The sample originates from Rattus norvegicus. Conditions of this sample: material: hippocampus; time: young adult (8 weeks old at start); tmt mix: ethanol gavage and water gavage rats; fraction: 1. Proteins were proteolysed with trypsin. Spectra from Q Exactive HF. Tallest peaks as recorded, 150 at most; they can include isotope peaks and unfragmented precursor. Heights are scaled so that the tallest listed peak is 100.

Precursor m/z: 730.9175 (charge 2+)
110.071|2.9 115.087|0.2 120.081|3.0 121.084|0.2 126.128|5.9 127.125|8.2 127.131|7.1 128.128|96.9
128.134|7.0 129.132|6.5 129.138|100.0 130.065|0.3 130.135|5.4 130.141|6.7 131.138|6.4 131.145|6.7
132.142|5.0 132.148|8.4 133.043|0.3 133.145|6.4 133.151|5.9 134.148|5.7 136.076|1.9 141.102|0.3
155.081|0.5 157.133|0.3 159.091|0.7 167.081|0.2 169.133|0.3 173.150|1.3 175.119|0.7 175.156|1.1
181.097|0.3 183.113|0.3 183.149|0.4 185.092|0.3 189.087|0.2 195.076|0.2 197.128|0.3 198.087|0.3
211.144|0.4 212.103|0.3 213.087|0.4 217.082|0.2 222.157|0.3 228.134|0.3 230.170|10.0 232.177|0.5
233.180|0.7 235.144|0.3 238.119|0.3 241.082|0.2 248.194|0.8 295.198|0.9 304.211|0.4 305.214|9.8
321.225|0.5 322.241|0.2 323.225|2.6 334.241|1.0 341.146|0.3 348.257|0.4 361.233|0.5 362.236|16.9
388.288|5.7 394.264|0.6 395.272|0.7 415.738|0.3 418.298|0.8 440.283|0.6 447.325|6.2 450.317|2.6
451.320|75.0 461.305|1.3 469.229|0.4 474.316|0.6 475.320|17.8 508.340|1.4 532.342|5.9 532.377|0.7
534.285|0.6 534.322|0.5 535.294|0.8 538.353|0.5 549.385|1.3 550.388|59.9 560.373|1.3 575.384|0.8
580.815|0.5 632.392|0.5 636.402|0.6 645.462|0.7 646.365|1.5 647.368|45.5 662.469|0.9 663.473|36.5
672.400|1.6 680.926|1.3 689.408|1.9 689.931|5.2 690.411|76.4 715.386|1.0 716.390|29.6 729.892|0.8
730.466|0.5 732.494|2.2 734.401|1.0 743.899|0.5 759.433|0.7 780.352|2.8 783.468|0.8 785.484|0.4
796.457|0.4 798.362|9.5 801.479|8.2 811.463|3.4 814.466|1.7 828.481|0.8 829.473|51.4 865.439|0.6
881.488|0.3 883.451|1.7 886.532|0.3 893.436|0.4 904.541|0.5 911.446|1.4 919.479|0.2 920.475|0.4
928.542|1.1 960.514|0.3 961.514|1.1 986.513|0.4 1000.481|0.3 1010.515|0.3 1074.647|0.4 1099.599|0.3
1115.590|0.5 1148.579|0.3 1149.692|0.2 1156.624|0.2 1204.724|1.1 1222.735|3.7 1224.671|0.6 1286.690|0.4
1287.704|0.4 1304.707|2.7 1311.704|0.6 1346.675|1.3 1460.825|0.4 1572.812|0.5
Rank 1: (+304.21)-GLGDC(+47.98)LVK(+304.21)
Estimated confidence: good
Modifications: a TMTpro tag on the N-terminus, trioxidation on C5 and a TMTpro tag on K8
Molecular formula: C50[13C]14H111N11[15N]4O20S
Calculated mass: 1459.8202 Da
Mass error: +0.2 ppm
Stretches of unproven order: none
Assigned peaks:
m/z 126.128: reporter ion
m/z 127.125: reporter ion
m/z 127.131: reporter ion
m/z 128.128: reporter ion
m/z 128.134: reporter ion
m/z 129.132: reporter ion
m/z 129.138: reporter ion
m/z 130.135: reporter ion
m/z 130.141: reporter ion
m/z 131.138: reporter ion
m/z 131.145: reporter ion
m/z 132.142: reporter ion
m/z 132.148: reporter ion
m/z 133.145: reporter ion
m/z 133.151: reporter ion
m/z 134.148: reporter ion
m/z 305.214: intact tag
m/z 334.241: a1
m/z 362.236: b1
m/z 447.325: a2
m/z 451.320: y1
m/z 475.320: b2
m/z 532.342: b3
m/z 532.377: y2-H2O
m/z 550.388: y2
m/z 645.462: y3-H2O
m/z 647.368: b4
m/z 663.473: y3
m/z 780.352: b5-H2O
m/z 796.457: y4-H2O
m/z 798.362: b5
m/z 814.466: y4
m/z 883.451: a6
m/z 893.436: b6-H2O
m/z 911.446: b6
m/z 986.513: y6
m/z 1010.515: b7
m/z 1099.599: y7
m/z 1460.825: precursor